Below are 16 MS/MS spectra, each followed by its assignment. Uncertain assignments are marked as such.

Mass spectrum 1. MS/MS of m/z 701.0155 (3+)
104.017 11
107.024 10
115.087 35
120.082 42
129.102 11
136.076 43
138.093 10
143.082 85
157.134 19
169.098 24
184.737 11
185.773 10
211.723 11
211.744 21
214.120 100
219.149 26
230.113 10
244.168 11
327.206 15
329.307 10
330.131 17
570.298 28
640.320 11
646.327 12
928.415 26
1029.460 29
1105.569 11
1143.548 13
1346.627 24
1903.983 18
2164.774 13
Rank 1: AAALTGAQAGFLTN[+0.9840]DQHTNAK
Confidence: 0.60
Other possibilities: AAALTGAQAGFLTNDQ[+0.9840]HTNAK, probability 0.20
Measured neutral mass: 2100.025 Da
Fragment matches, assuming the first: [(570.298, "y5"), (928.415, "y8"), (1029.460, "y9"), (1346.627, "y12"), (143.082, "b2"), (214.120, "b3"), (327.206, "b4"), (129.102, "y1-H2O"), (115.087, "a2"), (230.113, "internal-TGA"), (120.082, "imm. F")]

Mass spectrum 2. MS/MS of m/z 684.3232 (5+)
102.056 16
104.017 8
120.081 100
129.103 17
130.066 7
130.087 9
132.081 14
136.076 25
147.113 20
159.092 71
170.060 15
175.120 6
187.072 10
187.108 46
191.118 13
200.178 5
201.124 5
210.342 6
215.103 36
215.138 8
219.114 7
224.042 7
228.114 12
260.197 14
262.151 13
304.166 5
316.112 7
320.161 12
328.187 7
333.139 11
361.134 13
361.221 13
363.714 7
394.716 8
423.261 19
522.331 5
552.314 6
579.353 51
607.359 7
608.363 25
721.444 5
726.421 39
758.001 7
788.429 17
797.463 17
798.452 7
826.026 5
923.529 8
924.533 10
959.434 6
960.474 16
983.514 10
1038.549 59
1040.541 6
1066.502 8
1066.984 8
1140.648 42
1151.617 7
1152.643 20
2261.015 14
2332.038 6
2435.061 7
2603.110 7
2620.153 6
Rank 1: WC[+71.0371]GAN[+0.9840]GIDKVETLSDHRDMSFGEAFGVYIK
Confidence: 0.70
Measured neutral mass: 3416.580 Da
Fragment matches: [(147.113, "y1"), (260.197, "y2"), (423.261, "y3"), (522.331, "y4"), (579.353, "y5"), (726.421, "y6"), (363.714, "y6^2"), (797.463, "y7"), (983.514, "y9"), (361.134, "b2"), (129.103, "y1-H2O"), (130.087, "y1-NH3"), (333.139, "a2"), (187.072, "internal-AN[+0.9840]"), (191.118, "internal-AF-CO"), (201.124, "internal-LS"), (215.138, "internal-TL"), (219.114, "internal-AF"), (304.166, "internal-FGV"), (320.161, "internal-GVY"), (102.056, "imm. E"), (120.081, "imm. F"), (136.076, "imm. Y"), (159.092, "imm. W")]

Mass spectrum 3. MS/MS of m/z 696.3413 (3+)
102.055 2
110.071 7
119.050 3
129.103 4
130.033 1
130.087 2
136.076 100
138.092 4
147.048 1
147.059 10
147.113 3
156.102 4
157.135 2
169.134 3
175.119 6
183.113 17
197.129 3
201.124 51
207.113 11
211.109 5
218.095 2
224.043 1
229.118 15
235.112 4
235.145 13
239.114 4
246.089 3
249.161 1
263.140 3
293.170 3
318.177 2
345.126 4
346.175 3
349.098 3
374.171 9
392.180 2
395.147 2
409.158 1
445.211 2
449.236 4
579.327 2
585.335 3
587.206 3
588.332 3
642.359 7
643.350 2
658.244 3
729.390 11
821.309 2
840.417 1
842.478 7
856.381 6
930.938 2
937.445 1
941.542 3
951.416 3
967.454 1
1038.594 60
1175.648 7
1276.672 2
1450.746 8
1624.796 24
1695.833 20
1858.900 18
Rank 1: EVYAC[+71.0371]C[+71.0371]THPVLSGPAVE[+14.0157]R
Confidence: 0.40
Measured neutral mass: 2086.002 Da
Fragment matches: [(175.119, "y1"), (318.177, "y2"), (585.335, "y5"), (293.170, "y5^2"), (642.359, "y6"), (729.390, "y7"), (842.478, "y8"), (941.542, "y9"), (1038.594, "y10"), (1175.648, "y11"), (588.332, "y11^2"), (1450.746, "y13"), (1624.796, "y14"), (1695.833, "y15"), (1858.900, "y16"), (229.118, "b2"), (392.180, "b3"), (579.327, "y11-H2O^2"), (211.109, "b2-H2O"), (374.171, "b3-H2O"), (445.211, "b4-H2O"), (102.055, "a1"), (201.124, "a2"), (169.134, "internal-PV-CO"), (197.129, "internal-PV"), (218.095, "internal-AC[+71.0371]-CO"), (235.145, "internal-VY-CO"), (239.114, "internal-TH"), (246.089, "internal-AC[+71.0371]"), (263.140, "internal-VY"), (349.098, "internal-C[+71.0371]C[+71.0371]"), (587.206, "internal-C[+71.0371]C[+71.0371]TH"), (110.071, "imm. H"), (136.076, "imm. Y")]

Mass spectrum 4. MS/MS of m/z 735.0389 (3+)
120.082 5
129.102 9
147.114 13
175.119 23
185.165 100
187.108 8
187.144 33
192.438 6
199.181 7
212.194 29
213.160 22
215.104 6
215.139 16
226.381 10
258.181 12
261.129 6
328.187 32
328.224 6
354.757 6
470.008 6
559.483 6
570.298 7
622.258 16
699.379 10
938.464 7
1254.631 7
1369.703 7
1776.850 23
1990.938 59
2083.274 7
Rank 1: no reliable match
Measured neutral mass: 2202.095 Da

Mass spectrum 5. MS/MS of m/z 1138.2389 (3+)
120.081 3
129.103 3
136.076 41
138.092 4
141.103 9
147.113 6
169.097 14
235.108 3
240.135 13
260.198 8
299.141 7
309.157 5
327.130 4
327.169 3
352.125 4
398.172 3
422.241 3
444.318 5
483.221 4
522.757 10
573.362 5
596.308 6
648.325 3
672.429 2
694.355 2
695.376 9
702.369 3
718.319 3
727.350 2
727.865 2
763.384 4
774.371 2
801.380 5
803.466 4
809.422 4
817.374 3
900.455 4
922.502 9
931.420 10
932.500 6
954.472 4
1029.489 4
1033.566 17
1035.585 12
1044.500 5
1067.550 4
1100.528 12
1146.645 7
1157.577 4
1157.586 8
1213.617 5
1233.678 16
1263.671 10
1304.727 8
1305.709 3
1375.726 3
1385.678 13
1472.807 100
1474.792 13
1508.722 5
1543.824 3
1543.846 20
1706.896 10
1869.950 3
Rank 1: TFAKEHSVNVTTVFLSC[+71.0371]YM[+15.9949]MLLGRYTGQK with an M+1 precursor
Confidence: 0.45
Other possibilities: TFAKEHSVNVTTVFLSC[+71.0371]YMM[+15.9949]LLGRYTGQK with an M+1 precursor, probability 0.35
Measured neutral mass: 3411.695 Da (M+1 peak)
Fragment matches, assuming the first: [(147.113, "y1"), (138.092, "y2^2"), (596.308, "y5"), (809.422, "y7"), (922.502, "y8"), (1035.585, "y9"), (801.380, "b7"), (900.455, "b8"), (129.103, "y1-H2O"), (648.325, "y11-H2O^2"), (817.374, "y13-NH3^2"), (120.081, "imm. F"), (136.076, "imm. Y")]

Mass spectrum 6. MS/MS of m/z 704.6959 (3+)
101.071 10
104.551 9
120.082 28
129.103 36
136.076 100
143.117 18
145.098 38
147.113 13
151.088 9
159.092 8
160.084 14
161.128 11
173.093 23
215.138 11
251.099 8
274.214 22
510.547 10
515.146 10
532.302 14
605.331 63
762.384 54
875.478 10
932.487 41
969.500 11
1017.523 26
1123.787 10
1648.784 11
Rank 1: KSELFPLSDYGLTEE[+14.0157]EIK
Confidence: 0.15
Other possibilities: KSELFPLSDYGLTEEE[+14.0157]IK, probability 0.15
Measured neutral mass: 2111.066 Da
Fragment matches, assuming the first: [(147.113, "y1"), (532.302, "y4"), (762.384, "y6"), (875.478, "y7"), (932.487, "y8"), (173.093, "b3^2"), (605.331, "b5"), (1017.523, "b9"), (129.103, "y1-H2O"), (215.138, "internal-LT"), (120.082, "imm. F"), (136.076, "imm. Y")]

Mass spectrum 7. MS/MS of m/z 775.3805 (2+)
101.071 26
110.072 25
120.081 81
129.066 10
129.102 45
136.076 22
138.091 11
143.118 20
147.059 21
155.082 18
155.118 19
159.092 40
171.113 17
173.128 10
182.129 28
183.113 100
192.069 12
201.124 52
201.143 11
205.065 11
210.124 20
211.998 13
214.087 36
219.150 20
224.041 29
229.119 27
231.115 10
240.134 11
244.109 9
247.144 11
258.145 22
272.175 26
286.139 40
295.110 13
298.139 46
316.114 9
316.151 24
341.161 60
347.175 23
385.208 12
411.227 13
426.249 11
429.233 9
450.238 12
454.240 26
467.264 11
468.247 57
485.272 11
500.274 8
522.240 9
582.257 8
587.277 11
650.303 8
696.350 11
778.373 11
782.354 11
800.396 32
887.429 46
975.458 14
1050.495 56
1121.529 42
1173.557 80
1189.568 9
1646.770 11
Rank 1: DLSLAYSPGVAEPCK
Confidence: 0.90
Measured neutral mass: 1548.746 Da
Fragment matches: [(347.175, "y3"), (800.396, "y8"), (887.429, "y9"), (1050.495, "y10"), (1121.529, "y11"), (229.119, "b2"), (316.151, "b3"), (429.233, "b4"), (500.274, "b5"), (129.102, "y1-H2O"), (298.139, "b3-H2O"), (411.227, "b4-H2O"), (201.124, "a2"), (136.076, "imm. Y")]

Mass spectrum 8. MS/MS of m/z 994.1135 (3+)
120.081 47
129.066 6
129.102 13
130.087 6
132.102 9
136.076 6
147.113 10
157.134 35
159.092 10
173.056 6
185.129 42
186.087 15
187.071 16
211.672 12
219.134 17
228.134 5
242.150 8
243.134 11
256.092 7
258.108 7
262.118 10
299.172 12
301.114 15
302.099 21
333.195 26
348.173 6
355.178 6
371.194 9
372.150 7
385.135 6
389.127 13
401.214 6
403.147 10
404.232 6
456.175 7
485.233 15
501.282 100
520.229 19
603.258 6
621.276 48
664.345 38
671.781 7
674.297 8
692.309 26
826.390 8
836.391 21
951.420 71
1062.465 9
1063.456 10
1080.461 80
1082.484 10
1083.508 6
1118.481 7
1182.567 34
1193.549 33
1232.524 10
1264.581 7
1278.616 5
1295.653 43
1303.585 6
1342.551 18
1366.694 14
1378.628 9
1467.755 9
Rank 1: IAGENPDYHTEDLFNAIEN[+0.9840]GDYPAWK
Confidence: 0.99
Theoretical neutral mass: 2979.3199 Da
Mass error: -0.4 ppm
Measured neutral mass: 2979.319 Da
Fragment matches: [(147.113, "y1"), (333.195, "y2"), (404.232, "y3"), (501.282, "y4"), (664.345, "y5"), (836.391, "y7"), (951.420, "y8"), (1080.461, "y9"), (1193.549, "y10"), (1264.581, "y11"), (1378.628, "y12"), (185.129, "b2"), (242.150, "b3"), (371.194, "b4"), (485.233, "b5"), (1342.551, "b12"), (671.781, "b12^2"), (129.102, "y1-H2O"), (130.087, "y1-NH3"), (1062.465, "y9-H2O"), (157.134, "a2"), (129.066, "internal-AG"), (173.056, "internal-N[+0.9840]G"), (186.087, "internal-NA"), (187.071, "internal-GE"), (243.134, "internal-IE"), (258.108, "internal-AGE"), (262.118, "internal-FN"), (299.172, "internal-NAI"), (301.114, "internal-GEN"), (302.099, "internal-EN[+0.9840]G"), (355.178, "internal-PAW"), (372.150, "internal-AGEN"), (456.175, "internal-ENPD"), (120.081, "imm. F"), (136.076, "imm. Y"), (159.092, "imm. W")]

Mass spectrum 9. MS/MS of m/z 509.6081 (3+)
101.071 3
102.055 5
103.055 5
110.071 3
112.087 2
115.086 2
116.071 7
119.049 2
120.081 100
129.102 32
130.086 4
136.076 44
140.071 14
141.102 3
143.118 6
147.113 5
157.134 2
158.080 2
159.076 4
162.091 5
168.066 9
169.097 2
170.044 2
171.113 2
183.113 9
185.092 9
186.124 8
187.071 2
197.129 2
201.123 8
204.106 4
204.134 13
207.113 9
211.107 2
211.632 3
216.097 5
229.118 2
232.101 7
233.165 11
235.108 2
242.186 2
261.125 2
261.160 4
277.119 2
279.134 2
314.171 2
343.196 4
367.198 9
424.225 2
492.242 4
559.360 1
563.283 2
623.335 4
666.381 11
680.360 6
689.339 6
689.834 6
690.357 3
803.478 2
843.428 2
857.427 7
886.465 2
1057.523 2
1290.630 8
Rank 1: EVIKVDYGLE[+14.0157]YGK
Confidence: 0.90
Theoretical neutral mass: 1525.8028 Da
Mass error: -0.2 ppm
Measured neutral mass: 1525.802 Da
Fragment matches: [(147.113, "y1"), (204.134, "y2"), (367.198, "y3"), (623.335, "y5"), (680.360, "y6"), (843.428, "y7"), (1057.523, "y9"), (229.118, "b2"), (129.102, "y1-H2O"), (130.086, "y1-NH3"), (186.124, "y2-H2O"), (492.242, "y4-H2O"), (211.107, "b2-H2O"), (666.381, "b6-H2O"), (886.465, "b8-H2O"), (102.055, "a1"), (201.123, "a2"), (314.171, "internal-GLE[+14.0157]"), (343.196, "internal-KVD"), (136.076, "imm. Y")]

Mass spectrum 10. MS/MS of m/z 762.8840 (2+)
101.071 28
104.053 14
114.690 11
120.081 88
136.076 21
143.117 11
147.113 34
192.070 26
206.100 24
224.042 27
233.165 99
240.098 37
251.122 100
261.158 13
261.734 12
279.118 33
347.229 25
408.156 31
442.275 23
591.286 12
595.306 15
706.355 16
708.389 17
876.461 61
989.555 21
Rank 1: no reliable match
Measured neutral mass: 1523.753 Da

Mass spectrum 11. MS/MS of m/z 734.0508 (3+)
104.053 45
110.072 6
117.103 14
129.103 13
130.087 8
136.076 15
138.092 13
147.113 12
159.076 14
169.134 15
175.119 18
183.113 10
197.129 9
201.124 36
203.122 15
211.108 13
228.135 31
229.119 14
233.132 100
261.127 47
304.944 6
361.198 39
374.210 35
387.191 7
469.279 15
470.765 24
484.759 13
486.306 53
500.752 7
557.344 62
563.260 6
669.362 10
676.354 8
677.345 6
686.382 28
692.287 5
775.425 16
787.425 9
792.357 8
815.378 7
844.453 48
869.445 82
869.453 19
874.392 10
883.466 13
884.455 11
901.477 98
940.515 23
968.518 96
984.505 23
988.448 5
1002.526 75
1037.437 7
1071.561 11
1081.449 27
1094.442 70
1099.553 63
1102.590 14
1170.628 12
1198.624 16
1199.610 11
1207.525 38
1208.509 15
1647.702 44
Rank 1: no peptide assigned
Measured neutral mass: 2199.131 Da

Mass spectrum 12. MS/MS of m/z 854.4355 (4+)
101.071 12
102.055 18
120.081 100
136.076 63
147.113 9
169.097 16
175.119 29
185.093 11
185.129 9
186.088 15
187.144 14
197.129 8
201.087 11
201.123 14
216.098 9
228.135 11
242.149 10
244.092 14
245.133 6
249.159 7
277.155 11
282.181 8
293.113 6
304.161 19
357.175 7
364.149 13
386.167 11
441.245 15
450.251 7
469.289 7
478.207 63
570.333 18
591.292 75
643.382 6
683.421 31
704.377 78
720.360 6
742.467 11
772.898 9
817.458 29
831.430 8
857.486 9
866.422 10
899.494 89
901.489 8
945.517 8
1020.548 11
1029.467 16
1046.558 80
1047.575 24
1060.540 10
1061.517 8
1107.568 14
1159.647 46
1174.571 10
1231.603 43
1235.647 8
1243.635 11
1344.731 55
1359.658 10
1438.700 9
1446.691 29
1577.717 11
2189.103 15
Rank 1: RGLAATISEFINAAEYIM[+15.9949]SQGNDQIILC[+71.0371]ER with an M+1 precursor
Confidence: 0.90
Measured neutral mass: 3413.713 Da (M+1 peak)
Fragment matches: [(175.119, "y1"), (304.161, "y2"), (478.207, "y3"), (591.292, "y4"), (704.377, "y5"), (817.458, "y6"), (945.517, "y7"), (1060.540, "y8"), (1174.571, "y9"), (1231.603, "y10"), (1359.658, "y11"), (1446.691, "y12"), (469.289, "b5"), (570.333, "b6"), (683.421, "b7"), (899.494, "b9"), (450.251, "b9^2"), (1046.558, "b10"), (1159.647, "b11"), (1344.731, "b13"), (772.898, "b15^2"), (277.155, "b6-NH3^2"), (441.245, "b9-H2O^2"), (185.129, "internal-LA"), (186.088, "internal-NA"), (201.087, "internal-AE"), (201.123, "internal-IS"), (216.098, "internal-SQ"), (228.135, "internal-IN"), (242.149, "internal-QI"), (244.092, "internal-DQ"), (293.113, "internal-EY"), (357.175, "internal-DQI"), (364.149, "internal-SEF"), (386.167, "internal-NAAE"), (101.071, "imm. Q"), (102.055, "imm. E"), (120.081, "imm. F"), (136.076, "imm. Y")]

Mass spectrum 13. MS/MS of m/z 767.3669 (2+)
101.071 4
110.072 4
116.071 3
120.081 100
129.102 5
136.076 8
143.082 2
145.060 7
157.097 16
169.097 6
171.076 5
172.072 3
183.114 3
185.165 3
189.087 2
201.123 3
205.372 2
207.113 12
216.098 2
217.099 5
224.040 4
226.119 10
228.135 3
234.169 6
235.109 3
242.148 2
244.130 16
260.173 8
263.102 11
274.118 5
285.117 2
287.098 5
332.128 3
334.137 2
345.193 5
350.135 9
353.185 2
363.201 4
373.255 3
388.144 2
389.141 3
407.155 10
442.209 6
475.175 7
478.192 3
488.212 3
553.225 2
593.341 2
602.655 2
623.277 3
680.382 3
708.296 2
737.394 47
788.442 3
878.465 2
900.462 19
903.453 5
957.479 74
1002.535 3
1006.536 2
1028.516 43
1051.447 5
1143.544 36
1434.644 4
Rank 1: VGSFDAGYGSGYLAR[+14.0157]
Confidence: 0.90
Theoretical neutral mass: 1532.7260 Da
Mass error: -4.4 ppm
Measured neutral mass: 1532.719 Da
Fragment matches: [(260.173, "y2"), (373.255, "y3"), (593.341, "y5"), (737.394, "y7"), (900.462, "y8"), (957.479, "y9"), (1028.516, "y10"), (1143.544, "y11"), (157.097, "b2"), (244.130, "b3"), (226.119, "b3-H2O"), (488.212, "b5-H2O"), (129.102, "a2"), (145.060, "internal-GS"), (207.113, "internal-SF-CO"), (217.099, "internal-SF-H2O"), (235.109, "internal-SF"), (263.102, "internal-FD"), (334.137, "internal-FDA"), (350.135, "internal-SFD"), (407.155, "internal-GSFD"), (120.081, "imm. F"), (136.076, "imm. Y")]

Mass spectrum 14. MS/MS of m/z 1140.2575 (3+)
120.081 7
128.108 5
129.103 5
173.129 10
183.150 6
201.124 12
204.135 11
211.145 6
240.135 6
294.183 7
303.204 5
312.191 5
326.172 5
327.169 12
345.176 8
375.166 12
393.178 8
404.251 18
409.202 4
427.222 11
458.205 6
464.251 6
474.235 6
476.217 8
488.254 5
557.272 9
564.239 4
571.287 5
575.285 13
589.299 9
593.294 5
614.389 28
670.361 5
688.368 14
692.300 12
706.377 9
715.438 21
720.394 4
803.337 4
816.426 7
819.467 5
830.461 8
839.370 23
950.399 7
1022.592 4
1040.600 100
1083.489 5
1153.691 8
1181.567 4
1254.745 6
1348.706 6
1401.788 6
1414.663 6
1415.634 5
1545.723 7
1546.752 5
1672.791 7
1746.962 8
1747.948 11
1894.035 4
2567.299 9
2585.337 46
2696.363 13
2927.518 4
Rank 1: VTGSFTIQPGE[+14.0157]EHQFPFTFTLPLDTPITVGK
Confidence: 0.45
Other possibilities: VTGSFTIQPGEE[+14.0157]HQFPFTFTLPLDTPITVGK, probability 0.45
Measured neutral mass: 3417.751 Da
Fragment matches, assuming the first: [(204.135, "y2"), (303.204, "y3"), (404.251, "y4"), (614.389, "y6"), (715.438, "y7"), (830.461, "y8"), (1040.600, "y10"), (1153.691, "y11"), (1254.745, "y12"), (1401.788, "y13"), (1746.962, "y16"), (1894.035, "y17"), (2585.337, "y23"), (2927.518, "y26"), (201.124, "b2"), (345.176, "b4"), (593.294, "b6"), (706.377, "b7"), (1672.791, "b15"), (129.103, "y1-H2O"), (1022.592, "y10-H2O"), (2567.299, "y23-H2O"), (2696.363, "y24-NH3"), (240.135, "b3-H2O"), (327.169, "b4-H2O"), (474.235, "b5-H2O"), (575.285, "b6-H2O"), (688.368, "b7-H2O"), (816.426, "b8-H2O"), (1181.567, "b21-NH3^2"), (173.129, "a2"), (183.150, "internal-LP-CO"), (211.145, "internal-LP"), (294.183, "internal-TLP-H2O"), (312.191, "internal-TLP"), (326.172, "internal-PLD"), (393.178, "internal-TGSF"), (427.222, "internal-PLDT"), (564.239, "internal-PGE[+14.0157]EH"), (692.300, "internal-PGE[+14.0157]EHQ"), (120.081, "imm. F")]

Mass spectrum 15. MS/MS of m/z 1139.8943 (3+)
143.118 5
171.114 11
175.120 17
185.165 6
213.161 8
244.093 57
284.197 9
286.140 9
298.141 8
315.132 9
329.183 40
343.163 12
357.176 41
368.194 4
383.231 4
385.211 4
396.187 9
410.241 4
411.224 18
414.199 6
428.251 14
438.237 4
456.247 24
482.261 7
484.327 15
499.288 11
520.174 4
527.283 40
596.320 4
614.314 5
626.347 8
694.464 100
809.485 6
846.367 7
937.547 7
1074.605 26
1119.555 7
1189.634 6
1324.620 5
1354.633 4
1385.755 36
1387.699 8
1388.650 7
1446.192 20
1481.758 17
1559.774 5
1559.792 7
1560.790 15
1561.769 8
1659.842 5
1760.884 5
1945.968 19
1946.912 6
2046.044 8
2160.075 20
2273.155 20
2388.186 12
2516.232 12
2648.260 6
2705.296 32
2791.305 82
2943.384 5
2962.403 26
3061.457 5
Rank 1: AGDLVAVSGMEDIN[+0.9840]VGETVC[+71.0371]PVDHQDPLPVLR
Confidence: 0.70
Measured neutral mass: 3416.661 Da
Fragment matches: [(175.120, "y1"), (484.327, "y4"), (694.464, "y6"), (809.485, "y7"), (937.547, "y8"), (1074.605, "y9"), (1189.634, "y10"), (1385.755, "y12"), (1559.792, "y13"), (1945.968, "y17"), (2160.075, "y19"), (2273.155, "y20"), (2388.186, "y21"), (2648.260, "y23"), (1324.620, "y23^2"), (2705.296, "y24"), (1446.192, "y26^2"), (2962.403, "y27"), (3061.457, "y28"), (244.093, "b3"), (357.176, "b4"), (456.247, "b5"), (527.283, "b6"), (626.347, "b7"), (438.237, "b5-H2O"), (329.183, "a4"), (428.251, "a5"), (499.288, "a6"), (143.118, "internal-VA-CO"), (171.114, "internal-VA"), (185.165, "internal-LV-CO"), (213.161, "internal-LV"), (284.197, "internal-LVA"), (286.140, "internal-GDL"), (385.211, "internal-GDLV")]

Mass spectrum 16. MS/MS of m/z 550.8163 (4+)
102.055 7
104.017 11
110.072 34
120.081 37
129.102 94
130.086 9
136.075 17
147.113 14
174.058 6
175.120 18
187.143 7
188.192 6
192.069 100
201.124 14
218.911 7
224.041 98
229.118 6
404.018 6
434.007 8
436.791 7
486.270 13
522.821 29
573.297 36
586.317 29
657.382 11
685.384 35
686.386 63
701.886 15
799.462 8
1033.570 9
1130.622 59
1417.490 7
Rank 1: KGEITGVIGSKPPHILSPE[+14.0157]AR
Confidence: 0.85
Theoretical neutral mass: 2199.2376 Da
Mass error: -0.7 ppm
Measured neutral mass: 2199.236 Da
Fragment matches: [(175.120, "y1"), (486.270, "y4"), (573.297, "y5"), (686.386, "y6"), (799.462, "y7"), (1033.570, "y9"), (1130.622, "y10"), (701.886, "y13^2"), (586.317, "b6"), (685.384, "b7"), (102.055, "imm. E"), (110.072, "imm. H")]

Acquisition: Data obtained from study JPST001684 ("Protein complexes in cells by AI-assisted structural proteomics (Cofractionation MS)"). The sample was sourced from Bacillus subtilis subsp. subtilis str. 168. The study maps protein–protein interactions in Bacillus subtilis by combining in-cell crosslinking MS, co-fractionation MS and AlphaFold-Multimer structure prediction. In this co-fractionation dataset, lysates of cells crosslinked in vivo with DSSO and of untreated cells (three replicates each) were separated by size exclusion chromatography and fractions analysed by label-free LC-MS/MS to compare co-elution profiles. The protease here was trypsin. The mass spectrometer was Q Exactive.